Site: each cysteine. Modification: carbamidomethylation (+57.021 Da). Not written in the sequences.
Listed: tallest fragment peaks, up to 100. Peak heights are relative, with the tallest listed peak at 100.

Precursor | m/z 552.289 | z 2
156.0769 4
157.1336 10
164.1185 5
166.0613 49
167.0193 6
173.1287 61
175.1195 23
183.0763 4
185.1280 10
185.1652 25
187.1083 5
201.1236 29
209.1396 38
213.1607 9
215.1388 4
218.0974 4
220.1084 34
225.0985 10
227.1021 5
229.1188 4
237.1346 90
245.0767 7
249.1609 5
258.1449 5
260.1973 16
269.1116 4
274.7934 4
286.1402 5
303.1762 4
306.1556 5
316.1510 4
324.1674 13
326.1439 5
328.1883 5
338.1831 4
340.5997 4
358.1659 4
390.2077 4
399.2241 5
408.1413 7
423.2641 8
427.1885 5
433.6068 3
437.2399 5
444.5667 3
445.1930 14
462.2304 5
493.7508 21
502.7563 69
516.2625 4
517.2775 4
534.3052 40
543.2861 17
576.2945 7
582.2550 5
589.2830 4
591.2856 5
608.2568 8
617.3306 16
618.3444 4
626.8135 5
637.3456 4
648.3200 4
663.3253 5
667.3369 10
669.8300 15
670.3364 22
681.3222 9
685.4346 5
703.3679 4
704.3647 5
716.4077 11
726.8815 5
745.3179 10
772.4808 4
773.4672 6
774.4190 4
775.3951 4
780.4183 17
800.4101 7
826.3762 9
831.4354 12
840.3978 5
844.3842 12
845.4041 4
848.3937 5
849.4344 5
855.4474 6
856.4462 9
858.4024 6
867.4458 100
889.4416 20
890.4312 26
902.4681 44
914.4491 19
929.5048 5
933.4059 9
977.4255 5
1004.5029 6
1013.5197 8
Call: VHSIDEYLK
Match confidence: 0.99
Next best: n/a
Calculated monoisotopic mass: 1102.5659 Da
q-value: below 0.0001
Precursor neutral mass: 1102.563 Da
Peaks accounted for: 867.4458 is y7, 237.1346 is b2, 502.7563 is y8++, 209.1396 is a2, 493.7508 is y8-H2O++, 543.2861 is precursor-H2O++, 780.4183 is y6, 260.1973 is y2, 445.1930 is internal SIDE, 324.1674 is b3, 844.3842 is b7, 667.3369 is y5, 681.3222 is b6, 826.3762 is b7-H2O, 423.2641 is y3, 408.1413 is internal DEY, 1004.5029 is y8, 306.1556 is b3-H2O, 849.4344 is y7-H2O, 338.1831 is internal HSI, 316.1510 is internal SID

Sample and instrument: Sample origin: Aquifex aeolicus. Experimental condition: strain: VF5; material: cells; medium: SME mineral medium with thiosulfate under H2/CO2; time: late exponential phase; extract: total protein extract (5% SDS), S-Trap digestion. Protease: trypsin. Instrument used: Q Exactive. Fragmentation used: HCD.